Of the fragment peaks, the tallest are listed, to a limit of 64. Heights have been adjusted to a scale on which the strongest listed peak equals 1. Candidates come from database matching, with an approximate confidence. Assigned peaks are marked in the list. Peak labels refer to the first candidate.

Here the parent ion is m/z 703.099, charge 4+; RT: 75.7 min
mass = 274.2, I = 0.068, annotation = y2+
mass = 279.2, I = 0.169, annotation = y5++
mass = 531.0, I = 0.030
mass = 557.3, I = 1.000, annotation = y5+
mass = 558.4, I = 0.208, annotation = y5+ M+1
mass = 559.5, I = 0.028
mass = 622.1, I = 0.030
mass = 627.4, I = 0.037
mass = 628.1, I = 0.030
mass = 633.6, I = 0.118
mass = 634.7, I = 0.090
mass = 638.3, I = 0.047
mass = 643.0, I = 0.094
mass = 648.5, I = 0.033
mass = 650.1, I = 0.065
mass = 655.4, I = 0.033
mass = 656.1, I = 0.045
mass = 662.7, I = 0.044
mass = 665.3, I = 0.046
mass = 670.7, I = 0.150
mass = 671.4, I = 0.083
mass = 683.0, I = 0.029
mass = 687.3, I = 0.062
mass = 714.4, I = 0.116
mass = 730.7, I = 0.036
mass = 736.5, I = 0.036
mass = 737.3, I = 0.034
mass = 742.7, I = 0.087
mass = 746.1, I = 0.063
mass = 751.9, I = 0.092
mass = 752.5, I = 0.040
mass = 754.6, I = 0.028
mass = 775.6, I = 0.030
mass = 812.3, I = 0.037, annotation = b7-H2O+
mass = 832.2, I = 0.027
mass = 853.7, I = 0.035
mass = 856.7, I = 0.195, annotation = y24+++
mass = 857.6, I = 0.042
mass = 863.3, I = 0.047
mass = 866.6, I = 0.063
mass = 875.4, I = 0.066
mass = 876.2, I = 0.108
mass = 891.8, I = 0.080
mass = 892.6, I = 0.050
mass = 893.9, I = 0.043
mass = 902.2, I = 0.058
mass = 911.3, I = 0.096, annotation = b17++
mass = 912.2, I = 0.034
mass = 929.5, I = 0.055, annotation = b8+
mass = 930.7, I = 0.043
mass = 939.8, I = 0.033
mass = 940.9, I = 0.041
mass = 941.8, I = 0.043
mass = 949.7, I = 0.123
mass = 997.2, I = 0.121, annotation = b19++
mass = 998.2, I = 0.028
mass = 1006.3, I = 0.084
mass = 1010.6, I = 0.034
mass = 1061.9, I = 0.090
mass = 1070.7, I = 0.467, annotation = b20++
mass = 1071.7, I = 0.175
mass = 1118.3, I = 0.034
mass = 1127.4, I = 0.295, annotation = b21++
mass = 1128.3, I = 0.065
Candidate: EIPM[Oxidation]DDLVVGDIVHLSAGDM[Oxidation]IPADVR
ID confidence: 50%
Next best: ELPM[Oxidation]DDLVVGDIVHLSAGDM[Oxidation]IPADVR [50%]
Observed mass: 2808.367 Da

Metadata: Sampled organism(s): Clostridioides difficile 050-P50-2011. The sample: material: cells (cytoplasmic proteome); genotype: wild type; treatment: low iron; dose: 0.2 µM iron; time: exponential growth phase; medium: Clostridium difficile minimal medium (CDMM). For digestion, trypsin was used. Instrument and fragmentation method: LTQ Orbitrap Elite, CID. Fragment masses are of low resolution, good to about 0.5 m/z.